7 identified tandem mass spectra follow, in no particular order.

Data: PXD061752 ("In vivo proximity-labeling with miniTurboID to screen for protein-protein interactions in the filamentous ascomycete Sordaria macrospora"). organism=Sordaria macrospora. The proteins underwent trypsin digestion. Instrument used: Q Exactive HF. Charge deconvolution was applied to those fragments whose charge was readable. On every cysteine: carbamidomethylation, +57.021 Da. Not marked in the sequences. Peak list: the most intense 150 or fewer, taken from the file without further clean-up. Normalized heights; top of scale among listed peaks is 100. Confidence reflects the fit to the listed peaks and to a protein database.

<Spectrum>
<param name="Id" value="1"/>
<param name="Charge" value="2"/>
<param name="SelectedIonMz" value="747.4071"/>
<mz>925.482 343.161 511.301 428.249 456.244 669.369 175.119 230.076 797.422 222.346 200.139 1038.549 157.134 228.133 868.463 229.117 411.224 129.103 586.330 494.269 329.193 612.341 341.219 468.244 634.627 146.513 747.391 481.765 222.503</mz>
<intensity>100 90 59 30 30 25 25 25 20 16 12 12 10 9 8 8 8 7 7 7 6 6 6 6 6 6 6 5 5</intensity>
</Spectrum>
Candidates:
* IDNLIGAQGTPPAAR, probability 99%
Matched peaks: 175.12 [y1], 511.30 [y5], 612.34 [y6], 669.37 [y7], 797.42 [y8], 868.46 [y9], 925.48 [y10], 1038.55 [y11], 229.12 [b2], 343.16 [b3], 456.24 [b4], 494.27 [y5-NH3], 428.25 [a4], 200.14 [int. NL-CO], 228.13 [int. NL], 230.08 [int. DN], 341.22 [int. NLI]

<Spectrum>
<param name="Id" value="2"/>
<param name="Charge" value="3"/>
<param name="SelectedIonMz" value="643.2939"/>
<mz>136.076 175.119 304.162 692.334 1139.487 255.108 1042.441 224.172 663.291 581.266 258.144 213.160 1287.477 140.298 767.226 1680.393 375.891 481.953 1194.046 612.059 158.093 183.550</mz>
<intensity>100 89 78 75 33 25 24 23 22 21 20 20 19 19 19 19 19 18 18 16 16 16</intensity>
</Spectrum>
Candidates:
* DREYKPPSEYTEEER, probability 90%
Matched peaks: 175.12 [y1], 304.16 [y2], 663.29 [y5], 1042.44 [y8], 1139.49 [y9], 692.33 [b5], 158.09 [y1-NH3], 255.11 [b2-NH3], 136.08 [imm Y]

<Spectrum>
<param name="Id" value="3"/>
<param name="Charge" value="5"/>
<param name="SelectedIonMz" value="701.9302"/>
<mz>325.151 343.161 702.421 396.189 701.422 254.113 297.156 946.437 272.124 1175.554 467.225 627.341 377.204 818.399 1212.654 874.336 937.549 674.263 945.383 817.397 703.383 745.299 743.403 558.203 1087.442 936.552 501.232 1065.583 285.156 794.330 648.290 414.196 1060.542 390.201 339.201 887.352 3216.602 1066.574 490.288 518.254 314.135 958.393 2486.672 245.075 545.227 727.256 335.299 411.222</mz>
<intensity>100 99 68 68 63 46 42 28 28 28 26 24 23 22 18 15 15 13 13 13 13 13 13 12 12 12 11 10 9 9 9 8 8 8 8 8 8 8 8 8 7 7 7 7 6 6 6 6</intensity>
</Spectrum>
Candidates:
* EAAAAAAAEKGEDDEAPESEDVHFEPVIHLTEK, probability 90%
Matched peaks: 377.20 [y3], 490.29 [y4], 627.34 [y5], 936.55 [y8], 1065.58 [y9], 1212.65 [y10], 272.12 [b3], 343.16 [b4], 414.20 [b5], 254.11 [b3-H2O], 325.15 [b4-H2O], 396.19 [b5-H2O], 467.23 [b6-H2O], 245.08 [int. ED], 285.16 [int. AAAA], 314.14 [int. PES], 558.20 [int. PESED]

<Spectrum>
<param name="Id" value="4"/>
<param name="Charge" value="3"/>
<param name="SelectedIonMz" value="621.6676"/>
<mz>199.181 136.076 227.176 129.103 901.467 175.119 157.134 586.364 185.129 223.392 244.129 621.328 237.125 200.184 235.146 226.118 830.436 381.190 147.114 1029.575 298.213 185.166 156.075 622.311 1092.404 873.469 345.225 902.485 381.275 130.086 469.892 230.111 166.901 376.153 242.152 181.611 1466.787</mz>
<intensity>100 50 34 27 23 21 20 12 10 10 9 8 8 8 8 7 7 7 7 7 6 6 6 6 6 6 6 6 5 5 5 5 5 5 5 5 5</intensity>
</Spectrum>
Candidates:
* LIETYVDKAEDLQAVR, probability 90%
Matched peaks: 175.12 [y1], 345.23 [y3], 586.36 [y5], 830.44 [y7], 901.47 [y8], 1029.58 [y9], 227.18 [b2], 199.18 [a2], 242.15 [int. LQ], 244.13 [int. DK], 136.08 [imm Y], 200.18 [a2+i]

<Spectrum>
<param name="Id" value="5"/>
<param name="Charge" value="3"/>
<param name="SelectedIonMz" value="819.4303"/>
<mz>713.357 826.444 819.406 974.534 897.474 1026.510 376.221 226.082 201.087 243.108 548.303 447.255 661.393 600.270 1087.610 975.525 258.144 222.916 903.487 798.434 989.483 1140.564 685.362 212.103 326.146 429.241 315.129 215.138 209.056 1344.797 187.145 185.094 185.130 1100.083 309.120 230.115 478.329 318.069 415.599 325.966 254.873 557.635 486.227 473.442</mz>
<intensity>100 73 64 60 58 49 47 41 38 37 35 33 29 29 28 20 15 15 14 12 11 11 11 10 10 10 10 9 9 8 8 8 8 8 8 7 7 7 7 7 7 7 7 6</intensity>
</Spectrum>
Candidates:
* RAEENLLAENQTIANQLTATQK, probability 99%
Matched peaks: 376.22 [y3], 447.26 [y4], 548.30 [y5], 661.39 [y6], 903.49 [y8], 974.53 [y9], 1087.61 [y10], 486.23 [b4], 600.27 [b5], 713.36 [b6], 826.44 [b7], 897.47 [b8], 1026.51 [b9], 1140.56 [b10], 258.14 [y2-NH3], 429.24 [y4-H2O], 685.36 [a6], 185.13 [int. LA], 187.15 [int. TI-CO], 201.09 [int. AE], 212.10 [int. QT-H2O], 215.14 [int. TI], 230.12 [int. QT], 243.11 [int. NQ], 315.13 [int. AEN]

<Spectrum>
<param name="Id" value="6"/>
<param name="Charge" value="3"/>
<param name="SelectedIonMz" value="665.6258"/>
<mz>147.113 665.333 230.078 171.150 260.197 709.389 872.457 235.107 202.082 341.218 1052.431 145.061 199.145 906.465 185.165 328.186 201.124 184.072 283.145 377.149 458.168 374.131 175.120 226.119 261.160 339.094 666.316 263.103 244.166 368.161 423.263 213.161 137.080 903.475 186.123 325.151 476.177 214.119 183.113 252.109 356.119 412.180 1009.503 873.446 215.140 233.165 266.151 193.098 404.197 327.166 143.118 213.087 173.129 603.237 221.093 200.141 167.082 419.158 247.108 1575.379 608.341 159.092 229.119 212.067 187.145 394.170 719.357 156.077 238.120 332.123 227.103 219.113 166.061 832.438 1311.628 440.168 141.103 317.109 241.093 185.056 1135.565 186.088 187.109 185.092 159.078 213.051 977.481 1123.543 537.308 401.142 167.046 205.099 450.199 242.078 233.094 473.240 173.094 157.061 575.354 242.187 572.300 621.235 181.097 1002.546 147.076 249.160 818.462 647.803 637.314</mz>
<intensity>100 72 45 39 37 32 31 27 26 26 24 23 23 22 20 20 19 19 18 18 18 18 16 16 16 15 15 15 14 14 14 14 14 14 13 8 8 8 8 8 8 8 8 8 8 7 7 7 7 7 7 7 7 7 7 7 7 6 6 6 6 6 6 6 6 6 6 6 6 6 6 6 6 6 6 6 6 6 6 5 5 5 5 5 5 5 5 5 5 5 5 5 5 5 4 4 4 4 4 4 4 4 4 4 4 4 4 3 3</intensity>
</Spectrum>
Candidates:
* GSNDFYGMNHYTANYIK, probability 99%
Matched peaks: 147.11 [y1], 260.20 [y2], 423.26 [y3], 537.31 [y4], 608.34 [y5], 709.39 [y6], 872.46 [y7], 1009.50 [y8], 1123.54 [y9], 1311.63 [y11], 145.06 [b2], 374.13 [b4], 242.19 [y2-H2O], 647.80 [y11-NH3^2], 241.09 [b3-H2O], 242.08 [b3-NH3], 356.12 [b4-H2O], 317.11 [int. SND], 368.16 [int. FYG], 377.15 [int. NDF], 440.17 [int. GMNH], 450.20 [int. YTAN]

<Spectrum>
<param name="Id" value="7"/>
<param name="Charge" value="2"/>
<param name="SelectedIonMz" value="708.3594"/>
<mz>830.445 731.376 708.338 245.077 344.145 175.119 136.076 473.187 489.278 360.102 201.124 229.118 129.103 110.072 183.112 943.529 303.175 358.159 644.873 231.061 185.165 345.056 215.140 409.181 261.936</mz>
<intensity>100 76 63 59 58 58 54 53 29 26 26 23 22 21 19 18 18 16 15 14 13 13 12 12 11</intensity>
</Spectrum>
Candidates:
* LDDEIVNQSVQR, probability 99%
Matched peaks: 175.12 [y1], 303.18 [y2], 489.28 [y4], 731.38 [y6], 830.45 [y7], 943.53 [y8], 229.12 [b2], 344.15 [b3], 473.19 [b4], 201.12 [a2], 231.06 [int. DD], 245.08 [int. DE], 358.16 [int. DEI], 360.10 [int. DDE]